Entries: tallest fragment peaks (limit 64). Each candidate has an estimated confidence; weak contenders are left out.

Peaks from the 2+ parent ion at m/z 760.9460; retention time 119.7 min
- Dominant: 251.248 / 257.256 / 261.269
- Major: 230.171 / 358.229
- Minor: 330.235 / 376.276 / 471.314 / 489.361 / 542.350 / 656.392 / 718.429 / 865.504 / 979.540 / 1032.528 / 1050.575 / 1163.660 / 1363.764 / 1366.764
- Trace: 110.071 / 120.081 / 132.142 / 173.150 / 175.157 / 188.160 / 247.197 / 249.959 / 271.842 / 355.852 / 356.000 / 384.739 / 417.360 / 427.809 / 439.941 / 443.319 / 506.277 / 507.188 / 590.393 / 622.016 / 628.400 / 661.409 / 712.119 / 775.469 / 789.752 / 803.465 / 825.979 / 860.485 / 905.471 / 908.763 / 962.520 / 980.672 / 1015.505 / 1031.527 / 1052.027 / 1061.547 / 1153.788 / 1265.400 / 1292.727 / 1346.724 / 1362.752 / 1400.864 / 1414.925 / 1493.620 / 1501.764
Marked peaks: 120.081 = Imm-F; 230.171 = tag ion; 330.235 = a(1); 358.229 = b(1); 376.276 = y(1); 443.319 = a(2); 471.314 = b(2); 489.361 = y(2); 542.350 = b(3); 628.400 = a(4); 656.392 = b(4); 661.409 = y(4); 718.429 = y(5); 775.469 = a(5); 803.465 = b(5); 860.485 = b(6); 865.504 = y(6); 962.520 = y(7)-NH3; 979.540 = y(7); 1015.505 = b(8)-NH3; 1032.528 = b(8); 1050.575 = y(8); 1163.660 = y(9)
Proposed peptide: (tmt)-QIANFGGDIK(tmt) - 99%
Molecular formula: C63[13C]8H115N15[15N]2O19
Precursor mass error: +0.7 ppm
Share of listed intensity explained: 45%
Bonds covered: 8 of 9
Observed mass: 1519.877 Da

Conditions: Biological source: Mytilus galloprovincialis. Digestion was done with trypsin. Recorded on LTQ Orbitrap Elite.